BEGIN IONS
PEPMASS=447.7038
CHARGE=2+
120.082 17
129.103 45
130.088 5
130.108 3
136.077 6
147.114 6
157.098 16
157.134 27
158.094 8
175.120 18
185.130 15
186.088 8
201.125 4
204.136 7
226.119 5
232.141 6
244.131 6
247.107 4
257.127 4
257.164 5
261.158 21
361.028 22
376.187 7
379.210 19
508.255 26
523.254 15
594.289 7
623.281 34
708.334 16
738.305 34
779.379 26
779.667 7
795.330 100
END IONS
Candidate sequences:
  VGDDEFGR, 99%
Modified residues: none | Precursor error: +5.7 ppm | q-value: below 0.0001 | Species: Arabidopsis thaliana | Neutral mass: 893.393 Da
Fragment ions:
- 120.082: imm. F
- 129.103: a(2)
- 130.108: a(2) iso1
- 157.098: b(2)
- 158.094: y(1)-NH3
- 175.120: y(1)
- 232.141: y(2)
- 244.131: a(3)
- 379.210: y(3)
- 508.255: y(4)
- 623.281: y(5)
- 738.305: y(6)
- 795.330: y(7)

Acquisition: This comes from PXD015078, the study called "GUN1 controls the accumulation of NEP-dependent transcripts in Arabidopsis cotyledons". Biological source: Arabidopsis thaliana. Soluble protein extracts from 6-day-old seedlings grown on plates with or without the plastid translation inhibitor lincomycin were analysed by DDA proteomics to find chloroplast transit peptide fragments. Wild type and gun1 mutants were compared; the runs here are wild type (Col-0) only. Digest: trypsin. Instrument used: Q Exactive.